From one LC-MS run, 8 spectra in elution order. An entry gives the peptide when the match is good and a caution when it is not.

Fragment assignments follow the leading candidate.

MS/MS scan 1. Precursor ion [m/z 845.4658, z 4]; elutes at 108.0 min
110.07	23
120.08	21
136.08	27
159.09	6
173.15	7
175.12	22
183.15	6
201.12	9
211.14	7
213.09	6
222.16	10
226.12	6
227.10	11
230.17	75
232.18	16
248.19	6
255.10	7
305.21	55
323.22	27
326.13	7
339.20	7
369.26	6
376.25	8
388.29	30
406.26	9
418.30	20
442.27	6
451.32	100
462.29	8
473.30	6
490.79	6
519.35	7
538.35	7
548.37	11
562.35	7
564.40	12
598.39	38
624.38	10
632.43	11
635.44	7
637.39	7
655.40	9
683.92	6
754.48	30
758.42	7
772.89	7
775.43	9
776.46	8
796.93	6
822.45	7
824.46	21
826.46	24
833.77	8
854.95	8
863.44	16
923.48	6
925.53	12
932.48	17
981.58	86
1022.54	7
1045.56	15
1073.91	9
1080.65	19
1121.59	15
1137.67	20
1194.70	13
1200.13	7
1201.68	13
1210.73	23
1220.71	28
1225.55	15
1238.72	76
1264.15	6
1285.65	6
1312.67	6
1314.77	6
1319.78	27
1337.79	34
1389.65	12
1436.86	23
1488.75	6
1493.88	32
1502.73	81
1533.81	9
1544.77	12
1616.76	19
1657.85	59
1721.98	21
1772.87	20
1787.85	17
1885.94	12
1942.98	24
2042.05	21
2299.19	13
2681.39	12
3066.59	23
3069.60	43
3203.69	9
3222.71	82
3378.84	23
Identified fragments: no ion series assigned
Peptide: no confident match
Measured neutral mass: 3377.834 Da

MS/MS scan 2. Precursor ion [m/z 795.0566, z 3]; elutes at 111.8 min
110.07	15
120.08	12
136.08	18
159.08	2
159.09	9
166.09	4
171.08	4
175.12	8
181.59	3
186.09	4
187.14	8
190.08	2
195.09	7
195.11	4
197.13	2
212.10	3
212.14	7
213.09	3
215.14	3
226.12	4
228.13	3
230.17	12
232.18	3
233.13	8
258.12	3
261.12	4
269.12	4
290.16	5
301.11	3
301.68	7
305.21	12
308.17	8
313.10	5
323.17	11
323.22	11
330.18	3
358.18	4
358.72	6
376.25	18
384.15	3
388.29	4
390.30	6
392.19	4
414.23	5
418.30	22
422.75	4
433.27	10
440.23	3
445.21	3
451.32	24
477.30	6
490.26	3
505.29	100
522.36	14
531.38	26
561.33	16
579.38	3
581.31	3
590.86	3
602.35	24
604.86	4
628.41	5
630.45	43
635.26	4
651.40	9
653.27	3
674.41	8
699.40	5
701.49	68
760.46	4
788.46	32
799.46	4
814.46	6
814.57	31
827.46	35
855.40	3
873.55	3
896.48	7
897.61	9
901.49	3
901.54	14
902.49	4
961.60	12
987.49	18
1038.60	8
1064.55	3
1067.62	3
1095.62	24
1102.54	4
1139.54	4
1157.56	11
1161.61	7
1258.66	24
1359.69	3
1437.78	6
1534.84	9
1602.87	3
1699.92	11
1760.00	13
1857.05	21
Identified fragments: y1 (166.09) | b1 (376.25) | b2 (505.29) | b3 (602.35) | b4 (699.40) | b5 (827.46) | b6 (987.49) | b10 (1359.69) | y4-18 (490.26) | b8-18 (1157.56) | a2 (477.30) | a5 (799.46) | internal-DGQ (301.11) | internal-PPQ (323.17) | imm(F) (120.08) | imm(W) (159.09) | whole tag (305.21)
Peptide: [TMTpro]-AEPPQC[Carbamidomethyl]TSLAWSADGQTLF (90%)
Molecular formula: C99[13C]7H160N24[15N]2O34S
Error: -0.3 ppm
Cleavages seen: 8 of 18
Taxon: Mus musculus
Measured neutral mass: 2382.148 Da
Cleavage: one end was not made by the enzyme

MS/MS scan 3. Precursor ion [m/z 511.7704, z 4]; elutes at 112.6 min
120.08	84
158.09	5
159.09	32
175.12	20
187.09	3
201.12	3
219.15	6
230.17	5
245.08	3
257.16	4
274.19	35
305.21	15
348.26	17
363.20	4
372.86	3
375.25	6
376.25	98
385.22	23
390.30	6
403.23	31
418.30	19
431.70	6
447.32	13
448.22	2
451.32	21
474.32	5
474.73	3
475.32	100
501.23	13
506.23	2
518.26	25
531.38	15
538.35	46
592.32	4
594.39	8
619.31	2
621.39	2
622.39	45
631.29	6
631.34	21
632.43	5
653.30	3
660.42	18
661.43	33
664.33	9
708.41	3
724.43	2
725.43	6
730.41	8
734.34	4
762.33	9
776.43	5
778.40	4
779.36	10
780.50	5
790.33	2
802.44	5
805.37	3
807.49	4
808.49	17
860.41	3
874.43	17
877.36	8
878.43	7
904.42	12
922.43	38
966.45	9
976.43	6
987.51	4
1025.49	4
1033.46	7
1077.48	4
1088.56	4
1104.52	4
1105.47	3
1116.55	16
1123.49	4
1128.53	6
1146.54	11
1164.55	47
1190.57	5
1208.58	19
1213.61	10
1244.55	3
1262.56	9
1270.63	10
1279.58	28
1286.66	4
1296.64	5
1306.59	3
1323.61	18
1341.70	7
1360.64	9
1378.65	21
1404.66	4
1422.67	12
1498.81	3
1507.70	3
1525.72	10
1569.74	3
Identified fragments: y1 (175.12) | y2 (274.19) | y3 (403.23) | y4 (518.26) | y5 (631.34) | y6 (730.41) | y10 (1208.58) | y11 (1323.61) | y12 (1422.67) | y13 (1569.74) | b1 (376.25) | b2 (475.32) | b3 (622.39) | b7 (1116.55) | b8 (1213.61) | y1-17 (158.09) | y2-17 (257.16) | y3-18 (385.22) | y4-17 (501.23) | y9-18 (1077.48) | y10-18 (1190.57) | y11-17 (1306.59) | y11-18(2+) (653.30) | y12-18 (1404.66) | b9-18 (1296.64) | a1 (348.26) | a2 (447.32) | a3 (594.39) | a7 (1088.56) | internal-TV (201.12) | internal-DE (245.08) | imm(F) (120.08) | whole tag (305.21)
Peptide: [TMTpro]-AVFVDLEPTVIDEVR + a calcium ion in place of two protons (+37.947 Da) (site open) (90%)
Measured neutral mass: 2043.052 Da

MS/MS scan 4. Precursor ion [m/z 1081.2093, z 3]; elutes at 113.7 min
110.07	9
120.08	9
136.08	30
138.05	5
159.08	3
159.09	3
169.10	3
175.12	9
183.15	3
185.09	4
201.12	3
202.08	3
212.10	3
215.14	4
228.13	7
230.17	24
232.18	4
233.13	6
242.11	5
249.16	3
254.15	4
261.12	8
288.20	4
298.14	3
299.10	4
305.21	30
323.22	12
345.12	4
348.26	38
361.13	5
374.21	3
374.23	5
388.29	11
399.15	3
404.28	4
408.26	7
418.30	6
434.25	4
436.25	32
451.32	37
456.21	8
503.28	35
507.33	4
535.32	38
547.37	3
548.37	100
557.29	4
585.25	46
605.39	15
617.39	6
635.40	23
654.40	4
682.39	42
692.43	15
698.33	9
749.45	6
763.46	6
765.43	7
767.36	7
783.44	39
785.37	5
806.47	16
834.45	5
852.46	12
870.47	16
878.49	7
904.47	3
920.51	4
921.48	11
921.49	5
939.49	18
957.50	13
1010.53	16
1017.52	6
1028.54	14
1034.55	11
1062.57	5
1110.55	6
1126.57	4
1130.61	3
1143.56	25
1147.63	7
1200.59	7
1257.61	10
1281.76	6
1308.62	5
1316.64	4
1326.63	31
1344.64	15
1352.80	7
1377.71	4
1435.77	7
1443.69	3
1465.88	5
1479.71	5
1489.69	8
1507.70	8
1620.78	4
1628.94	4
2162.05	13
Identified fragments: y1 (451.32) | y2 (548.37) | y3 (605.39) | y4 (692.43) | y5 (763.46) | y6 (878.49) | y8 (1126.57) | y16(2+) (1028.54) | b1 (456.21) | b2 (585.25) | b3 (698.33) | b4 (785.37) | y8-64 (1062.57) | y11-64 (1435.77) | b4-18 (767.36) | internal-SGP (242.11) | internal-LPY (374.21) | imm(Y) (136.08) | whole tag (305.21)
Peptide: [TMTpro]-C[Trioxidation]ELSSSVQTDINLPYLTM[Oxidation]DASGPK[TMTpro] (90%)
Molecular formula: C125[13C]14H227N29[15N]4O50S2
Error: +1.0 ppm
Cleavages seen: 12 of 23
Taxon: Mus musculus
Measured neutral mass: 3240.606 Da

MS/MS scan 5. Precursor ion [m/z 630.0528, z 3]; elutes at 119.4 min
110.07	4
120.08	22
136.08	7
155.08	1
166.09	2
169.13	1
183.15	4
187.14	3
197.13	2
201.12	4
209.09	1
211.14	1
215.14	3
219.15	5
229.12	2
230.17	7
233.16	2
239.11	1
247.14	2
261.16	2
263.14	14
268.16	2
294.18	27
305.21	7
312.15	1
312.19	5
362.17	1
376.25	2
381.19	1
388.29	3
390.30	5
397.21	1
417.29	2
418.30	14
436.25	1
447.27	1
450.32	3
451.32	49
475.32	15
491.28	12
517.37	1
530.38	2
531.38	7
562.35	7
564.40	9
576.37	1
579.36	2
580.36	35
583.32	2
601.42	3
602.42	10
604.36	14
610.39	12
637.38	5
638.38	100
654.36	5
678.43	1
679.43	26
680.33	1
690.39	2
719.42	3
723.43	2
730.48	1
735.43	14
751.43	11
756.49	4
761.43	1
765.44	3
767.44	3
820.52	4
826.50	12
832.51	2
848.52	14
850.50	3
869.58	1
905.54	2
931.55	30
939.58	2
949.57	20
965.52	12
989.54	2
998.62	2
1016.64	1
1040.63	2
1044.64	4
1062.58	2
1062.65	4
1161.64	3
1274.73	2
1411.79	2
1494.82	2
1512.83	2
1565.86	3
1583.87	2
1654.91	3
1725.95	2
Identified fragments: y1 (451.32) | y2 (580.36) | y3 (679.43) | y4 (826.50) | y5 (939.58) | y6 (1040.63) | b1 (418.30) | b2 (475.32) | b3 (638.38) | b4 (735.43) | b5 (848.52) | b6 (949.57) | b7 (1062.65) | y2-18 (562.35) | b6-18 (931.55) | b7-18 (1044.64) | a1 (390.30) | a3 (610.39) | a5 (820.52) | internal-PI-28 (183.15) | internal-IT-28 (187.14) | internal-IT-18 (197.13) | internal-VE-28 (201.12) | internal-PI (211.14) | internal-IT (215.14) | internal-FV-28 (219.15) | internal-VE (229.12) | internal-LF-28 (233.16) | internal-FV (247.14) | internal-LF (261.16) | internal-PIT-18 (294.18) | internal-PIT (312.19) | imm(F) (120.08) | imm(Y) (136.08) | whole tag (305.21)
Peptide: [TMTpro]-IGYPITLFVEK[TMTpro] (99%)
Molecular formula: C79[13C]14H148N14[15N]4O22
Error: -0.1 ppm
Cleavages seen: 10 of 10
Taxon: Mus musculus
Measured neutral mass: 1887.137 Da
Cleavage: one end was not made by the enzyme

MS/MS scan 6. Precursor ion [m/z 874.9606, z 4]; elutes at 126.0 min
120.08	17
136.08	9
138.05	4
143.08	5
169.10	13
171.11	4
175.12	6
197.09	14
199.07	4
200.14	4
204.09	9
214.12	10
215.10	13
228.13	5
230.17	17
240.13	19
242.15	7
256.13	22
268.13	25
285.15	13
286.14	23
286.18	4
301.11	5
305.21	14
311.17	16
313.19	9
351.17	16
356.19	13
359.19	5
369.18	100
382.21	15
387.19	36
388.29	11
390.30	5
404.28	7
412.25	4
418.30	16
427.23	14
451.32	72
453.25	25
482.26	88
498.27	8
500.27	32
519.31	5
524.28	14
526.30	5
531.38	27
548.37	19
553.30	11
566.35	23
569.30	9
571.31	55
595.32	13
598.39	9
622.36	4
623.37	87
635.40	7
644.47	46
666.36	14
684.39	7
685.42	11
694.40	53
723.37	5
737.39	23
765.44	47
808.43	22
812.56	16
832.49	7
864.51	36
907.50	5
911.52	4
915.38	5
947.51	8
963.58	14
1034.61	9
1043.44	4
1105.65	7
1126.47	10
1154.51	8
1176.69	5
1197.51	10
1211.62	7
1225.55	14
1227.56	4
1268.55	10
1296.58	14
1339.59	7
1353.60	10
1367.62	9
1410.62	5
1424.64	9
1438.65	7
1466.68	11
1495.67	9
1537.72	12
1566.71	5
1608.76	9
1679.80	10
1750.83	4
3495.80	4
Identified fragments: y1 (451.32) | y2 (566.35) | y3 (694.40) | y4 (765.44) | b1 (418.30) | b2 (531.38) | b3 (644.47) | b8(2+) (635.40) | a1 (390.30) | whole tag (305.21)
Peptide: [TMTpro]-LLLPC[Carbamidomethyl]LVRM[Oxidation]ALC[Carbamidomethyl]APADQSQ[Deamidated]SWAQDK[TMTpro] (40%) or [TMTpro]-LLLPC[Carbamidomethyl]LVRM[Oxidation]ALC[Carbamidomethyl]APADQ[Deamidated]SQSWAQDK[TMTpro] (40%)
Taxon: Mus musculus
Measured neutral mass: 3495.813 Da

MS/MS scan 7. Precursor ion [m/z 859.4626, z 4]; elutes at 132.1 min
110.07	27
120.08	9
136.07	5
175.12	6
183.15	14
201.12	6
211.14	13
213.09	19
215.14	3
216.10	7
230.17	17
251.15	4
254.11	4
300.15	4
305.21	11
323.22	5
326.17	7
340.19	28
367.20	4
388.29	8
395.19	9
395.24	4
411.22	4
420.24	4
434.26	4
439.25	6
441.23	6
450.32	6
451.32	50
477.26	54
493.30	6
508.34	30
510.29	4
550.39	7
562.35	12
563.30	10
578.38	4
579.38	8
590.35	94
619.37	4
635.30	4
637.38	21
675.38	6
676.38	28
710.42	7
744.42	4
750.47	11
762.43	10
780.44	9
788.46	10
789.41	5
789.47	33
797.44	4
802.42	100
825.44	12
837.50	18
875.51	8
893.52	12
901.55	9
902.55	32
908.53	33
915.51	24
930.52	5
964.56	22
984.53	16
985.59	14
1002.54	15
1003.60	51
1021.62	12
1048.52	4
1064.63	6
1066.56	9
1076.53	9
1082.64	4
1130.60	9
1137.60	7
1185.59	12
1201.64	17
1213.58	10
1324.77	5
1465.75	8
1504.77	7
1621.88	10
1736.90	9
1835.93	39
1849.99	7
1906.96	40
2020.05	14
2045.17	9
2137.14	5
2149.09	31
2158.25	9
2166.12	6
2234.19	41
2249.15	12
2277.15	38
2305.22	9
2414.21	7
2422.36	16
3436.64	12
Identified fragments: y1 (451.32) | y2 (508.34) | y3 (637.38) | y4 (750.47) | y5 (837.50) | y6 (908.53) | y7 (1021.62) | y11(3+) (510.29) | y13 (1736.90) | y14 (1849.99) | y17 (2137.14) | y18 (2234.19) | y19 (2305.22) | b2 (477.26) | b3 (590.35) | b5 (802.42) | b6 (915.51) | b7 (1002.54) | b8 (1130.60) | b9 (1201.64) | b15 (1835.93) | b16 (1906.96) | b17 (2020.05) | b18 (2149.09) | b19 (2277.15) | b20 (2414.21) | y3-18 (619.37) | b7-18 (984.53) | a3 (562.35) | a19 (2249.15) | internal-IP-28 (183.15) | internal-LS (201.12) | internal-IP (211.14) | internal-PD (213.09) | internal-SQ (216.10) | internal-HL (251.15) | internal-LEG (300.15) | internal-DIP (326.17) | internal-IPDL (439.25) | internal-PSSLLD[Cation:Na] (635.30) | imm(H) (110.07) | whole tag (305.21)
Peptide: [TMTpro]-GDIPDLSQAPSSLLDALEQHLASLEGK[TMTpro] plus a sodium ion in place of a proton (+21.982 Da), site not determined (90%)
Taxon: Mus musculus
Measured neutral mass: 3433.821 Da

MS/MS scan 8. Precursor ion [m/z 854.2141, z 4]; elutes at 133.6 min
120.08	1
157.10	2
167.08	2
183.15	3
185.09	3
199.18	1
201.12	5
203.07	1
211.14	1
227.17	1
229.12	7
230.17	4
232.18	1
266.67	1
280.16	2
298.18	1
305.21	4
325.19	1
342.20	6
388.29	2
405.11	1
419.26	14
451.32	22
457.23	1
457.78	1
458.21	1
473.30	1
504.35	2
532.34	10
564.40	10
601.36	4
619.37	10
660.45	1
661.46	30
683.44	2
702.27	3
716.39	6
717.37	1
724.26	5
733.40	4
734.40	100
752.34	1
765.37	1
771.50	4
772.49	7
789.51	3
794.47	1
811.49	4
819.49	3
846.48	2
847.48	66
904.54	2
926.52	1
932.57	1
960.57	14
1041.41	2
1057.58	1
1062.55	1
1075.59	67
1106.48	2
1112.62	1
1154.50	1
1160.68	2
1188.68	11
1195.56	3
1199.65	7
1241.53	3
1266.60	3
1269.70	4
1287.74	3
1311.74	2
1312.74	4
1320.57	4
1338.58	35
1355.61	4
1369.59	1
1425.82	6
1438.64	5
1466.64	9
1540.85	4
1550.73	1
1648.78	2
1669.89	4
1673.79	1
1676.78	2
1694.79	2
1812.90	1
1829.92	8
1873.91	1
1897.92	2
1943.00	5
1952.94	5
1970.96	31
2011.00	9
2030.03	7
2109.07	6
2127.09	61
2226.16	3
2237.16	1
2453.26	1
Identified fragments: no ion series assigned
Peptide: no confident match
Measured neutral mass: 3412.827 Da

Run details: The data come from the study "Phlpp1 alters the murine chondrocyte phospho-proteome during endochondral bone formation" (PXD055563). The specimen is from Mus musculus. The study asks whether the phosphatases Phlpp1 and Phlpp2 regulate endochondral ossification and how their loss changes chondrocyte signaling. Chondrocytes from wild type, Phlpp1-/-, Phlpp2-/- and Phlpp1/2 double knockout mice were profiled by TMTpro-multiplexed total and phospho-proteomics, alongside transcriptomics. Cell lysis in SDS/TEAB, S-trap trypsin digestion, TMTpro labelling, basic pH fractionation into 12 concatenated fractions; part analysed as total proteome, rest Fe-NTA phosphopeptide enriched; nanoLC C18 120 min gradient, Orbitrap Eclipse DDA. Sample details: material: chondrocytes; extract: total protein (unenriched); fraction: 11. Protein cleavage by trypsin.